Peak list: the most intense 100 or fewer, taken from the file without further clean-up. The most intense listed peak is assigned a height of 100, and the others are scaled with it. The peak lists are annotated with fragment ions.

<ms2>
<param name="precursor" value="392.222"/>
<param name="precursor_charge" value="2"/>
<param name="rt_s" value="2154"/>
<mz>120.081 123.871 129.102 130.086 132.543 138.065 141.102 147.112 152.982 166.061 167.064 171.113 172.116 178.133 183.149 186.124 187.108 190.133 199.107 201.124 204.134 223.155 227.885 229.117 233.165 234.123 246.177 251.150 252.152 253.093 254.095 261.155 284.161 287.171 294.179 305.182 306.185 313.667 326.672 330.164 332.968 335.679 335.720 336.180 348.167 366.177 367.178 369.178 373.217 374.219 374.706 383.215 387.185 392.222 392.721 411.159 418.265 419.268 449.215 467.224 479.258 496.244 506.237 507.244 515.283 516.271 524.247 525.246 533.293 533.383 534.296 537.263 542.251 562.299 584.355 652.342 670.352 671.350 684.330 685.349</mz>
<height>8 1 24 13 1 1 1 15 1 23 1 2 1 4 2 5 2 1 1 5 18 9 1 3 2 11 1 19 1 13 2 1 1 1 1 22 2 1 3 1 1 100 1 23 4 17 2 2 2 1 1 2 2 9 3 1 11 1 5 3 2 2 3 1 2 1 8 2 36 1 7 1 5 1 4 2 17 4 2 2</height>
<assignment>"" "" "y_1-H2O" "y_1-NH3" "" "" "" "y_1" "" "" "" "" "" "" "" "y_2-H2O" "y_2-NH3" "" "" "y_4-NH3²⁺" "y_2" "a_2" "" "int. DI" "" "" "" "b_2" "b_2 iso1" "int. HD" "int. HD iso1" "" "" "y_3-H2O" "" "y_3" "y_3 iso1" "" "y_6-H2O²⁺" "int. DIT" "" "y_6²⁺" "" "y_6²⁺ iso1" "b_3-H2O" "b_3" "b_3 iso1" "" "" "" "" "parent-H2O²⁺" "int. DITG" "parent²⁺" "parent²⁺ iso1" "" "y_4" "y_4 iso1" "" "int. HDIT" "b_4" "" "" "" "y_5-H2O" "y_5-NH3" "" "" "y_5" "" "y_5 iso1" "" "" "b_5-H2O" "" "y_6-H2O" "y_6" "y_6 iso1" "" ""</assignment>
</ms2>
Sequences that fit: {"IHDITGK": 0.99}
Modified residues: none
Monoisotopic mass: 782.4287 Da
Precursor neutral mass: 782.429 Da
Termini: one end was not made by the enzyme
Order not fixed by the main ion series: none

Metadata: The sample was taken from Homo sapiens. The sample: material: L-PRF conditioned medium; extract: conditioned medium, 3 kDa ultrafiltration. The proteins had been digested by trypsin. Setup: LTQ Orbitrap Elite, HCD.